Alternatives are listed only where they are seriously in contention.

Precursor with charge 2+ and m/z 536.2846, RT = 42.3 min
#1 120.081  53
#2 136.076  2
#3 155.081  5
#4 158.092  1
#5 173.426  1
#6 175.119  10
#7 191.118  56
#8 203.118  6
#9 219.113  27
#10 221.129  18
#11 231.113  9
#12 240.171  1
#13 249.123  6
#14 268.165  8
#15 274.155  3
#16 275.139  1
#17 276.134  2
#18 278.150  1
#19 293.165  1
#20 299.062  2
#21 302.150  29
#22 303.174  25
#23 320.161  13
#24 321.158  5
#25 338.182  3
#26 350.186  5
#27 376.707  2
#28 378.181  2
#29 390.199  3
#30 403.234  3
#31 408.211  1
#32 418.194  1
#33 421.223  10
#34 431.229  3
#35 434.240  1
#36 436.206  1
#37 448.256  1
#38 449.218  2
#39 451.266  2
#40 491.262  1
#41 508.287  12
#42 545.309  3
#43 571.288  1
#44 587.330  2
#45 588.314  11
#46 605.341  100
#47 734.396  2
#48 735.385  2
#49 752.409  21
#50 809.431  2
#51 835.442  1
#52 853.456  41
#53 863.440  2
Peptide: AFTFPGLYR
How sure: very high
Mods: none | Chemical formula: C53H74N12O12 | Theoretical neutral mass: 1070.5549 Da | Share of listed intensity explained: 89% | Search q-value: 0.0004 | Order not fixed by the main ion series: A1-F2
Ions assigned:
y5 605.341
a2 191.118
F immonium 120.081
y7 853.456
b3-H2O 302.150
b2 219.113
y5++ 303.174
y6 752.409
int. FT-CO 221.129
b3 320.161
y4 508.287
y5-NH3 588.314
y1 175.119
int. FT-H2O 231.113
int. PGL 268.165
int. FT 249.123
y2-NH3 321.158
int. PG 155.081
y2 338.182
int. PGLY 431.229
y3 451.266
Y immonium 136.076
y6-NH3 735.385
y6++ 376.707
b4-H2O 449.218
y4-NH3 491.262
y1-NH3 158.092
y7-H2O 835.442
y3-NH3 434.240

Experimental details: Protease for the digest: trypsin. The instrument in this experiment was Orbitrap Fusion; ions were fragmented by HCD.